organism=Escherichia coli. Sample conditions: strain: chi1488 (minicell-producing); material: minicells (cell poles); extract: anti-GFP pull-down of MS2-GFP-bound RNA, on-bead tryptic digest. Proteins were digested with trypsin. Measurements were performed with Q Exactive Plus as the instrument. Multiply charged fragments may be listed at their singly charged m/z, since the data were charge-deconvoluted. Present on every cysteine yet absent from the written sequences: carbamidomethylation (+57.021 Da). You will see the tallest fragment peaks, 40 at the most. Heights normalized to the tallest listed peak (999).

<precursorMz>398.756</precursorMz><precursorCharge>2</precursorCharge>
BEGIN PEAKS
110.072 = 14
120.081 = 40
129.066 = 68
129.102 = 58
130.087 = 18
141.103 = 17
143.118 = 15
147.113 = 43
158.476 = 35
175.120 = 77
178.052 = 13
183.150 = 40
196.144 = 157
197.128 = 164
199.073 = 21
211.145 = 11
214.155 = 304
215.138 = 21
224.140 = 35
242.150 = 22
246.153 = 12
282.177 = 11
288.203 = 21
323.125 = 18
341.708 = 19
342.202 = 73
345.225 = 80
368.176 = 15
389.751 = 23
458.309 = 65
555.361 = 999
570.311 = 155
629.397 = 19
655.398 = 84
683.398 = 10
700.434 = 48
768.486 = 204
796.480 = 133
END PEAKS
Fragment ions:
ion	m/z
y1 +R	175.12
y3 +AV	345.23
y4 +I	458.31
y5 +P	555.36
b2 +QI	242.15
b2-18	224.14
a2	214.16
prec-18(2+)	389.75
internal-IP-28	183.15
internal-IP	211.15
Leading candidate: QIPIAVR, 90%
Chemical formula: C36H65N11O9 | Share of listed intensity explained: 52% | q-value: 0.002 | Species: Escherichia coli | Stretches of unproven order: Q1-I2, A5-V6